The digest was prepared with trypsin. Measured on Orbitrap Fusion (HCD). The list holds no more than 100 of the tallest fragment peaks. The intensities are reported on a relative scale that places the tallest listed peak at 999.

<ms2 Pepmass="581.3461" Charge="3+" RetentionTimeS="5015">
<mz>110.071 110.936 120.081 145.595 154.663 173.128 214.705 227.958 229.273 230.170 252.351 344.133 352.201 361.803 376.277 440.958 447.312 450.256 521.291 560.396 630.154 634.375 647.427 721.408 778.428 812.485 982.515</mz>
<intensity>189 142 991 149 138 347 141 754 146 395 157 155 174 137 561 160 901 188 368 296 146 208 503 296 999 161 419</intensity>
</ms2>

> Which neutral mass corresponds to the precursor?
1741.016 Da. Working: subtract the proton mass 1.00728 from the m/z, then multiply by 3.

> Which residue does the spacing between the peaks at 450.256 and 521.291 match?
The match is alanine (A): gap 71.035, residue mass 71.037.

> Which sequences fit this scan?
1. (tmt)-YGALSGFGLSLAK(tmt) (0.99)

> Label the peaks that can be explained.
imm F (120.081), intact tag (230.170), y1 (376.277), y2 (447.312), b2 (450.256), b3 (521.291), y3 (560.396), b4 (634.375), y4 (647.427), b5 (721.408), b6 (778.428), b8 (982.515)

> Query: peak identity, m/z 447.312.
m/z 447.312 is identified as y2, representing the last 2 residues (AK), charge 1+.

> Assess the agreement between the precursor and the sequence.
The computed m/z is 581.3466; the error is therefore -0.9 ppm.

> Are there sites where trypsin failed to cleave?
No missed cleavages.

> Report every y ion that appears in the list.
y1, y2, y3 and y4.